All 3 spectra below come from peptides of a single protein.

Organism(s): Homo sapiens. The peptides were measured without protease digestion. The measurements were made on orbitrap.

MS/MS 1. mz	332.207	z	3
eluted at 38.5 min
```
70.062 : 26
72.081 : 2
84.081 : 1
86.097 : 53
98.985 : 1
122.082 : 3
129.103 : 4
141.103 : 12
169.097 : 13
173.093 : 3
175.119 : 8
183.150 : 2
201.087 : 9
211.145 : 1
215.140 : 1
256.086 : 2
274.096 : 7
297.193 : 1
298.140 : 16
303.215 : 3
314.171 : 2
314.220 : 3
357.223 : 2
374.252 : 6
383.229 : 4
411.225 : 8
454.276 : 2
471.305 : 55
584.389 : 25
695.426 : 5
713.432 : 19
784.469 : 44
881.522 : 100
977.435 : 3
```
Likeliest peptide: LPAELPAKR - near certain, 99%
Peaks accounted for: 84.081 is immonium K-NH3, 86.097 is immonium L/I, 141.103 is int(PA-CO), 169.097 is int(PA), 173.093 is int(AE-CO), 175.119 is y1, 183.150 is a2, 201.087 is int(AE), 211.145 is b2, 297.193 is int(PAK), 298.140 is int(PAE), 303.215 is y2, 314.171 is int(AEL), 357.223 is y6++, 374.252 is y3, 383.229 is a4, 411.225 is b4, 454.276 is y4-NH3, 471.305 is y4, 584.389 is y5, 695.426 is y6-H2O, 713.432 is y6, 784.469 is y7, 881.522 is y8

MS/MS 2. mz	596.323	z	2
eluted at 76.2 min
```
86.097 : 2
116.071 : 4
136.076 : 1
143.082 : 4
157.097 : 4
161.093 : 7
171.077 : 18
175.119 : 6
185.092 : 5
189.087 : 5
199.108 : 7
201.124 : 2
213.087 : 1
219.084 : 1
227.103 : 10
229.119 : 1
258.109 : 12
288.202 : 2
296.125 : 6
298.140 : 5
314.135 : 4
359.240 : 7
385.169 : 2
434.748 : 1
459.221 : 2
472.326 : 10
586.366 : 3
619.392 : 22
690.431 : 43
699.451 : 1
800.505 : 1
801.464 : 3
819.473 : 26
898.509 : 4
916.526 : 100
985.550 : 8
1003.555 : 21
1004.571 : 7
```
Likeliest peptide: STSPEAFLALR - near certain, 99%
Peaks accounted for: 86.097 is immonium L/I, 157.097 is int(SP-CO), 161.093 is a2, 171.077 is b2-H2O, 175.119 is y1, 185.092 is int(SP), 189.087 is b2, 199.108 is int(PE-CO), 227.103 is int(PE), 258.109 is b3-H2O, 288.202 is y2, 296.125 is int(SPE-H2O), 298.140 is int(PEA), 314.135 is int(SPE), 359.240 is y3, 385.169 is int(SPEA), 472.326 is y4, 619.392 is y5, 690.431 is y6, 801.464 is y7-H2O, 819.473 is y7, 898.509 is y8-H2O, 916.526 is y8, 985.550 is y9-H2O, 1003.555 is y9

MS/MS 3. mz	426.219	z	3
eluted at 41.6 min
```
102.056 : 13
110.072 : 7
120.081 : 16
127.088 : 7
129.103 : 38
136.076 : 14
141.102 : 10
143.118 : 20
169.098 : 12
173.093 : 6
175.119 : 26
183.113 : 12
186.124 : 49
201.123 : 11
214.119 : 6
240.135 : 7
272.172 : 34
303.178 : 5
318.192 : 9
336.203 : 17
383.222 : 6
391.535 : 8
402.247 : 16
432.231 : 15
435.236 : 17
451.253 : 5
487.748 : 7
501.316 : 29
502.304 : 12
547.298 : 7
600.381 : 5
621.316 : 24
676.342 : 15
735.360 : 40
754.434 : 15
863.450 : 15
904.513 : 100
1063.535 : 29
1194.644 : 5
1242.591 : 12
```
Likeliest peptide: NVAEKNWYPR - near certain, 99%
Peaks accounted for: 102.056 is immonium E, 136.076 is immonium Y, 175.119 is y1, 186.124 is a2, 214.119 is b2, 272.172 is y2, 432.231 is y6++, 435.236 is y3, 487.748 is y7-H2O++, 621.316 is y4, 735.360 is y5, 863.450 is y6, 1063.535 is y8
Probably mixed in: HVVPNEVVVQR/3 at m/z 425.91, with 303.178 is y2, 336.203 is b3, 402.247 is y3, 501.316 is y4, 547.298 is b5, 600.381 is y5, 676.342 is b6

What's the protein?
DNA-dependent protein kinase catalytic subunit (PRKDC, P78527).